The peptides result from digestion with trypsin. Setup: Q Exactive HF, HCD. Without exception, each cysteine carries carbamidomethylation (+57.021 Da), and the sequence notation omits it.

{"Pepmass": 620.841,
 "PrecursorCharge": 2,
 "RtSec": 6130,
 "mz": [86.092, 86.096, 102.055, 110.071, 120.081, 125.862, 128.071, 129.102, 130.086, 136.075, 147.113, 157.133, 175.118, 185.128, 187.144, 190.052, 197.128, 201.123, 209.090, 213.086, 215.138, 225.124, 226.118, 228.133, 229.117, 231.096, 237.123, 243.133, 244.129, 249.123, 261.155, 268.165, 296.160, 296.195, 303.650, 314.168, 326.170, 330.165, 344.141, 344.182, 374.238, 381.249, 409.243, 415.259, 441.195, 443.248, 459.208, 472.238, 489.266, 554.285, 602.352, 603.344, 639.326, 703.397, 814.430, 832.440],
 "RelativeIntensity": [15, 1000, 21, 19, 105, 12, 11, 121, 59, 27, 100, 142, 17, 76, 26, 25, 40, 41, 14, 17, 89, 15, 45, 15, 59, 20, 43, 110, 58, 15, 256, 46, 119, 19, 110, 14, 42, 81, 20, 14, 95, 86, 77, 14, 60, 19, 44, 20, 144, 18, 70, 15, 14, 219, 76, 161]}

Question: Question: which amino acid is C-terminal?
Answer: Lysine (K)

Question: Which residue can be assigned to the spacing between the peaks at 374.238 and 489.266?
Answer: A difference of 115.028 is observed; it matches aspartate (D), residue mass 115.027.

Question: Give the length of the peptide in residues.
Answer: 11 residues long.

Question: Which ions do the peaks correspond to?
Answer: 147.11 -> y1, 261.16 -> y2, 374.24 -> y3, 489.27 -> y4, 602.35 -> y5, 703.40 -> y6, 832.44 -> y7, 225.12 -> b2, 296.16 -> b3, 409.24 -> b4, 129.10 -> y1-H2O, 130.09 -> y1-NH3, 244.13 -> y2-NH3, 472.24 -> y4-NH3, 814.43 -> y7-H2O, 197.13 -> a2, 268.17 -> a3, 381.25 -> a4, 157.13 -> int. LA-CO, 185.13 -> int. LA, 187.14 -> int. TI-CO, 201.12 -> int. ID-CO, 213.09 -> int. ET-H2O, 215.14 -> int. TI, 228.13 -> int. IN, 229.12 -> int. ID, 231.10 -> int. ET, 243.13 -> int. LE, 314.17 -> int. ALE, 326.17 -> int. LET-H2O, 330.17 -> int. TID, 344.18 -> int. LET, 443.25 -> int. TIDI, 459.21 -> int. ETID, 86.10 -> Imm-L/I, 102.06 -> Imm-E

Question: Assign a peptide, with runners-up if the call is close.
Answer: [-17.0265]-QLALETIDINK (prob. 99%)

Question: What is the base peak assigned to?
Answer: m/z 86.096 is labelled Imm-L/I, which refers to the immonium ion of leucine or isoleucine.

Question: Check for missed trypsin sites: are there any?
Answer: None were missed.

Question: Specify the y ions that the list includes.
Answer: y1, y2, y3, y4, y5, y6 and y7.

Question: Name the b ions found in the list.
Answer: b2, b3 and b4.